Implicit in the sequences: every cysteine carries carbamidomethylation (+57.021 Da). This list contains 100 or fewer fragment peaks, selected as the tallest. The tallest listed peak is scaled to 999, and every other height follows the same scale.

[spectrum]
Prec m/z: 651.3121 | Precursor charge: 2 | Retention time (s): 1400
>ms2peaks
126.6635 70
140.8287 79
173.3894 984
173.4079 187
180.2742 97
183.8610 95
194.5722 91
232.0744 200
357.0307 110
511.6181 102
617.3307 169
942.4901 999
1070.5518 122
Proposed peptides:
  ACQPVEAEREL (90%)
Calculated mass: 1300.6082 Da; Bonds covered: 3 of 10; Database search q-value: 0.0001; Species: Ferrimicrobium acidiphilum
Matched peaks: y5 617.3307; y8 942.4901; y9 1070.5518; b2 232.0744

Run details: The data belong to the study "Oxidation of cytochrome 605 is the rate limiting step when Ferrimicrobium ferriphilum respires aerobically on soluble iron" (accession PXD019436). The biological material was derived from Ferrimicrobium acidiphilum DSM 19497. Sample details: run type: fraction series; strain: DSM 19497; material: cells; fraction: basic reverse phase fraction 12. The digest was prepared with trypsin. Setup: Orbitrap Fusion, HCD.